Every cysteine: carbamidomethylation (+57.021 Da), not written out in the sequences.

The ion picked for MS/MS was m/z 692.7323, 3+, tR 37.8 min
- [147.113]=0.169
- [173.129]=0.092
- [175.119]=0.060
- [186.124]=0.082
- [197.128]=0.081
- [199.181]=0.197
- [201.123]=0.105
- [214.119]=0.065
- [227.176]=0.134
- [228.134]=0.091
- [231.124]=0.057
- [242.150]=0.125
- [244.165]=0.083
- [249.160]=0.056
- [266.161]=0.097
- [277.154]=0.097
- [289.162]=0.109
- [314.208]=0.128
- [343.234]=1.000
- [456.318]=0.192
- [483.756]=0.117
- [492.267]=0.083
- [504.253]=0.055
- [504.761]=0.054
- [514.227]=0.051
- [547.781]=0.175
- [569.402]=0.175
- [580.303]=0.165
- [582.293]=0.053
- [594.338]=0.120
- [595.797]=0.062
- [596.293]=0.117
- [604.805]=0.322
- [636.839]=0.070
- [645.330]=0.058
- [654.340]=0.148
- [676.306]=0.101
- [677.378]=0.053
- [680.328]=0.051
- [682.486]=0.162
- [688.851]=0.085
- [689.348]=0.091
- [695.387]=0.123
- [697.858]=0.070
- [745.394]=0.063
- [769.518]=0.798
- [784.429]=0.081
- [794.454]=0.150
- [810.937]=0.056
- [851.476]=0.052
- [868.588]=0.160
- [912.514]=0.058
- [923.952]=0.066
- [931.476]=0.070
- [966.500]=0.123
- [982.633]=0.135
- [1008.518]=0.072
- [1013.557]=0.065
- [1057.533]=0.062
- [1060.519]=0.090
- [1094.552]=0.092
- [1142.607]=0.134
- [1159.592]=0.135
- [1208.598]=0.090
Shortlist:
  KHTQVTVGDQNVSIIIPVK: almost certain
Mods: none | Formula: C92H158N26O28 | Calculated monoisotopic mass: 2075.1739 Da | Intensity explained: 75% | Cleavages seen: 14 of 18 | Source protein: Regucalcin (PSYICH_LOCUS8466, A0A9P0CXQ7) | Residues: 46-64 | Organism: Psylliodes chrysocephalus | Residues the ladder does not order: K1-H2, T3-V5, P17-V18
Peak annotations: {"147.113": "y1+ +K", "343.234": "y3+ +PV", "456.318": "y4+ +I", "569.402": "y5+ +I", "682.486": "y6+ +I", "769.518": "y7+ +S", "868.588": "y8+ +V", "982.633": "y9+ +N", "266.161": "b2+ +KH", "594.338": "b5+ +TQV", "695.387": "b6+ +T", "794.454": "b7+ +V", "851.476": "b8+ +G", "966.500": "b9+ +D", "483.756": "b9++", "1094.552": "b10+ +Q", "547.781": "b10++", "1208.598": "b11+ +N", "604.805": "b11++", "654.340": "b12++ +V", "697.858": "b13++ +S", "810.937": "b15++ +II", "289.162": "b5-NH3++", "677.378": "b6-H2O+", "595.797": "b11-H2O++", "596.293": "b11-NH3++", "645.330": "b12-H2O++", "688.851": "b13-H2O++", "689.348": "b13-NH3++", "745.394": "b14-H2O++", "173.129": "int(VT-CO)", "186.124": "int(NV-CO)", "197.128": "int(PV)", "199.181": "int(II-CO)", "201.123": "int(VT)", "214.119": "int(NV)", "227.176": "int(II)", "228.134": "int(QV)", "314.208": "int(SII)"}

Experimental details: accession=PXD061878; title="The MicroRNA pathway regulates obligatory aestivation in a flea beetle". Sample from Psylliodes chrysocephalus. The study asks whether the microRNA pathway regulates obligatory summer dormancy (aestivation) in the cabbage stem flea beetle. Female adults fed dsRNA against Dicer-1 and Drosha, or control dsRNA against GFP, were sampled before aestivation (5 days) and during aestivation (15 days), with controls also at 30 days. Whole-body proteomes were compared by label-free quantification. Sample conditions: material: whole body, adult females (pool of 4). The digestion used trypsin. These are HCD spectra acquired on Q Exactive.